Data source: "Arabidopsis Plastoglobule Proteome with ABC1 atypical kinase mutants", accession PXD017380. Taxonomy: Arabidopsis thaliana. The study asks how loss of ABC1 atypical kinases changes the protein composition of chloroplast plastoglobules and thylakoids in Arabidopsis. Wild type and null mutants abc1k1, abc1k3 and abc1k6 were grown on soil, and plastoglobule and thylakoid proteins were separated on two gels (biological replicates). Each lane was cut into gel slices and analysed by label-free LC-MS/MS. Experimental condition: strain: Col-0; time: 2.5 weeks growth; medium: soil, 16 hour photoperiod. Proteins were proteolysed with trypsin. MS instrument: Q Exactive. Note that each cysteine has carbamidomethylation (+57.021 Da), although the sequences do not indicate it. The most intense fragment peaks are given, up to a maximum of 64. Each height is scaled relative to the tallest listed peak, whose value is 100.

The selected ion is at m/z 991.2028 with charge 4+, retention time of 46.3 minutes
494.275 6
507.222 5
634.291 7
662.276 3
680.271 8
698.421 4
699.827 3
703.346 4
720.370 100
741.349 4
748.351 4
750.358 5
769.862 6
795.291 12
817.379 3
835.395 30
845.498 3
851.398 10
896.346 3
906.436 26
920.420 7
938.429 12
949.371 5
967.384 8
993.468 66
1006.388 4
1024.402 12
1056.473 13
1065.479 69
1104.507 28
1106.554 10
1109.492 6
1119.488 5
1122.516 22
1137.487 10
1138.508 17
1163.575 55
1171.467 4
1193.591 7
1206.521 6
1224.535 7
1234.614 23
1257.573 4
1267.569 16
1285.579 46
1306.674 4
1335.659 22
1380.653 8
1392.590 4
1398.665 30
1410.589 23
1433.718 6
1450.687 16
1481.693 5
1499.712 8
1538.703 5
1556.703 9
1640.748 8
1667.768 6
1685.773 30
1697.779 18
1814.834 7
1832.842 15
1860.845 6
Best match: YLGPFSGESPSYLTGEFPGDYGW(+3.99)DTAGLSADPETFAR
Match confidence: fairly confident, 90%
Runners-up: none
Bonds covered: 21 of 36
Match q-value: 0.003
Assignments: [(494.275, "y4+"), (680.271, "internal-PGDYGW(+3.99)"), (703.346, "y6-NH3+"), (720.370, "y6+"), (835.395, "y7+"), (851.398, "b8+"), (906.436, "y8+"), (920.420, "b9-H2O+"), (938.429, "b9+"), (993.468, "y9+"), (1056.473, "y20-H2O++"), (1065.479, "y20++"), (1104.507, "b11-H2O+"), (1106.554, "y10+"), (1122.516, "b11+"), (1163.575, "y11+"), (1234.614, "y12+"), (1267.569, "b12-H2O+"), (1285.579, "b12+"), (1335.659, "y13+"), (1380.653, "b13-H2O+"), (1398.665, "b13+"), (1450.687, "y14+"), (1481.693, "b14-H2O+"), (1499.712, "b14+"), (1640.748, "y15+"), (1667.768, "b16-H2O+"), (1685.773, "b16+"), (1697.779, "y16+"), (1832.842, "b17+"), (1860.845, "y17+")]